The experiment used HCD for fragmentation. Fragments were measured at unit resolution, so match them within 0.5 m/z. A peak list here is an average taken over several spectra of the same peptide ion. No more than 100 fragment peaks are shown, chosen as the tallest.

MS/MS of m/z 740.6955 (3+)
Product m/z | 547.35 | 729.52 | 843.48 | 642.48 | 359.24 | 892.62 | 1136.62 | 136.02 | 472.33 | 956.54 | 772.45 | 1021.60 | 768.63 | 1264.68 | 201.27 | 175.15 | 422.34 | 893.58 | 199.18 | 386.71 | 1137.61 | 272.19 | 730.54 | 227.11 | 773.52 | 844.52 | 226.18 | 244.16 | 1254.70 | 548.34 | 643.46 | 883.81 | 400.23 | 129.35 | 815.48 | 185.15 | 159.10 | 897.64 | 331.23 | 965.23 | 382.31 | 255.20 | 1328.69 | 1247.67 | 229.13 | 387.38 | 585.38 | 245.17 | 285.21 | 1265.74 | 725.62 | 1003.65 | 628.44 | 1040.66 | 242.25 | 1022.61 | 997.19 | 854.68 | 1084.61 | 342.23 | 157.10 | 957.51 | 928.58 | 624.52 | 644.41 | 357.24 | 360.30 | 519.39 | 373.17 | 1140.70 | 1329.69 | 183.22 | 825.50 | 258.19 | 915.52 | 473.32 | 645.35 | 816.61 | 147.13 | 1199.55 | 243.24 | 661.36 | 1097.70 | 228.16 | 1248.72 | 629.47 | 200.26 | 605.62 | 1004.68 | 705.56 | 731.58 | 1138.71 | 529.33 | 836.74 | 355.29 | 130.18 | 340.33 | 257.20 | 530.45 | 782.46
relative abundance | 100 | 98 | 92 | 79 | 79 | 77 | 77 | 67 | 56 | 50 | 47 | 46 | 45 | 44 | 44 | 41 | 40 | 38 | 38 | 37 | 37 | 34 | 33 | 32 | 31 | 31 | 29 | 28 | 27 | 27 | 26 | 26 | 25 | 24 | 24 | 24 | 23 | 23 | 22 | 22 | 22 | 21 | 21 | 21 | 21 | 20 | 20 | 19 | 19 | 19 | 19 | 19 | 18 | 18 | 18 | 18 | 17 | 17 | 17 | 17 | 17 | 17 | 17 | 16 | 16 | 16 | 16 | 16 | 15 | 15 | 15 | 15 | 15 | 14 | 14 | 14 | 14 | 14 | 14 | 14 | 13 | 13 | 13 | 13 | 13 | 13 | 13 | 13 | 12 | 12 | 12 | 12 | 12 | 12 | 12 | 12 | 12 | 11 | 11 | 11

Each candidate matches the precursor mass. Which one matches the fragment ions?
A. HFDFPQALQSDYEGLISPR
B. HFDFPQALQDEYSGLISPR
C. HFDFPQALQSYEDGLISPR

Which one? B, HFDFPQALQDEYSGLISPR.

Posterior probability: 99%
Annotation: y1 = 175.15, y2 = 272.19, y3 = 359.24, y4 = 472.33, y5 = 585.38, y6 = 642.48, y7 = 729.52, y8 = 892.62, y9 = 1021.60, y10 = 1136.62, y11 = 1264.68, b2 = 285.21, b3 = 400.23, b4 = 547.35, b6 = 772.45, b6^2+ = 386.71, b7 = 843.48, b7^2+ = 422.34, b8 = 956.54, b9 = 1084.61, b10 = 1199.55, b11 = 1328.69, y2-NH3 = 255.20, y3-NH3 = 342.23, y11-NH3 = 1247.67, b4-H2O = 529.33, a2 = 257.20, a7 = 815.48, a8 = 928.58, imm. Y = 136.02, y3 isotope = 360.30, y4 isotope = 473.32, b4 isotope = 548.34, y6 isotope = 643.46, y7 isotope = 730.54, b7 isotope = 844.52, y8 isotope = 893.58, b8 isotope = 957.51, y9 isotope = 1022.61, y10 isotope = 1137.61, y11-NH3 isotope = 1248.72, y11 isotope = 1265.74, b11 isotope = 1329.69